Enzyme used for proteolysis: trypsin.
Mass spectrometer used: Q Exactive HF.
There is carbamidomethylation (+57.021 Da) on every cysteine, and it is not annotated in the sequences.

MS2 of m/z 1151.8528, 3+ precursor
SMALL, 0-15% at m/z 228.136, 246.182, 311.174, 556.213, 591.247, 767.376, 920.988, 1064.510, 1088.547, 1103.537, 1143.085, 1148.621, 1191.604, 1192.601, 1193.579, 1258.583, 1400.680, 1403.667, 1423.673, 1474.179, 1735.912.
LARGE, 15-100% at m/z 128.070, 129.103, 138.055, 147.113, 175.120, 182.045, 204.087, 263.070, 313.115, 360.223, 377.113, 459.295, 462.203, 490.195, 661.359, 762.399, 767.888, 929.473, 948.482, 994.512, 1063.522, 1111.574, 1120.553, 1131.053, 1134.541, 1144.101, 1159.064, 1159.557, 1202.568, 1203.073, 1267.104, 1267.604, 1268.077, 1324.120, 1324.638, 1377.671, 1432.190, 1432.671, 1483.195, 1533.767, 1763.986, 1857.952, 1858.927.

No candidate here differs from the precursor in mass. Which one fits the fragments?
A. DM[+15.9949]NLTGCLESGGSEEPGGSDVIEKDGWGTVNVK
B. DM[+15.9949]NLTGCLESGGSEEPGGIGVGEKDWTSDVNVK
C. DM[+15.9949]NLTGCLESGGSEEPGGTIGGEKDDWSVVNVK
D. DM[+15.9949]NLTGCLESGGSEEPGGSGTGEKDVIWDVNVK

B fits best. Count of matched b and y ions: 14 for A, 22 for B, 14 for C and 14 for D.

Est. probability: 0.99
Matched peaks: 263.070 b(2), 377.113 b(3), 929.473 y(18)(2+), 1203.073 y(24)(2+)+i, 490.195 b(4), 1267.604 y(25)(2+)+i, 1377.671 y(12), 1533.767 y(14), 1159.557 y(23)(2+)+i, 360.223 y(3), 1202.568 y(24)(2+), 1857.952 y(18), 459.295 y(4), 948.482 y(8), 462.203 a(4), 147.113 y(1), 129.103 y(1)-H2O, 1063.522 y(9), 313.115 b(3)-CH4SO, 661.359 y(6), 762.399 y(7), 1267.104 y(25)(2+), 1159.064 y(23)(2+), 591.247 b(5), 1192.601 y(10)+i, 1474.179 y(29)-NH3(2+), 1191.604 y(10), 767.376 y(14)(2+), 1193.579 y(24)-H2O(2+), 246.182 y(2), 228.136 int. NL, 1258.583 y(25)-NH3(2+), 1403.667 y(27)(2+)